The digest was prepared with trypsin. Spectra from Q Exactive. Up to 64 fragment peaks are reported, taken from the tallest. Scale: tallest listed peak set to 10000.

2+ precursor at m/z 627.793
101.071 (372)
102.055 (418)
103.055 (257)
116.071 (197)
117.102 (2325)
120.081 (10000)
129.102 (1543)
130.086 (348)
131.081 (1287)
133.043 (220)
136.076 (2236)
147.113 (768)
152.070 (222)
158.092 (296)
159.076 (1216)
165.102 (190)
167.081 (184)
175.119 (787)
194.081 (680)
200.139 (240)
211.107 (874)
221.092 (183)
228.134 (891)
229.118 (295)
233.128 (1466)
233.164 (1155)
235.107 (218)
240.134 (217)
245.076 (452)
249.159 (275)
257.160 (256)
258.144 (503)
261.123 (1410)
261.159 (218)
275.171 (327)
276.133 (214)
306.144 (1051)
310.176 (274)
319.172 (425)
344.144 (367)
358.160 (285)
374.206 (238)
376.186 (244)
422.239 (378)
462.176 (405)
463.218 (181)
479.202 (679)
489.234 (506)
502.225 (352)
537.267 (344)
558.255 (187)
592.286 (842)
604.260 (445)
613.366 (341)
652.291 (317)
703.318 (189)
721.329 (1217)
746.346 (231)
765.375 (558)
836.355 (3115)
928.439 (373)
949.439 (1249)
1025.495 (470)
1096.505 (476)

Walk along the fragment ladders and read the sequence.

The 2+ precursor at m/z 627.793 corresponds to a neutral mass of 1253.571 Da.

Take water plus a proton (19.018) as the start and read the y series from the C-terminus:
y1 175.119: +156.101 = R
y3 319.172: +144.053 = a gap that fits G + S (order open)
y4 479.202: +160.030 = C(+57.02)
y5 592.286: +113.084 = L/I
y6 721.329: +129.043 = E
y7 836.355: +115.026 = D
y8 949.439: +113.084 = L/I
y9 1096.505: +147.066 = F
Delta (MH+ - last y): 158.07 = a gap that fits A + S, or G + T (order open)

The b-ion series, read from the N-terminus, with a start of 1.007 (one proton):
b2 159.076: +158.069 = a gap that fits A + S, or G + T (order open)
b3 306.144: +147.068 = F

The steps fix [158.069]FLDELC(+57.02)[144.053]R, where a mass stands for residues that they leave open. Mass does not tell L from I, so L stands for either.

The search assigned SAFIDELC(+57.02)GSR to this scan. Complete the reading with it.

158.069 Da is SA, whose residues add up to 158.069.
144.053 Da is GS, whose residues add up to 144.053.
Calculated mass 1253.571 Da; observed 1253.571 Da.

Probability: 99%
Assignments: 102.055 imm E, 120.081 imm F, 131.081 a2, 133.043 imm C(cam), 158.092 y1-NH3, 159.076 b2, 175.119 y1, 229.118 internal-ID, 233.164 internal-FI-CO, 245.076 internal-DE, 261.159 internal-FI, 306.144 b3, 319.172 y3, 358.160 internal-IDE, 376.186 internal-FID, 462.176 y4-NH3, 479.202 y4, 592.286 y5, 703.318 y6-H2O, 721.329 y6, 836.355 y7, 949.439 y8, 1096.505 y9
Likely interfering peptide: VQPYLDDFQK, charge 2, m/z 626.81; its peaks: 147.113 y1, 228.134 b2, 275.171 y2, 422.239 y3, 537.267 y4, 652.291 y5, 765.375 y6, 928.439 y7, 1025.495 y8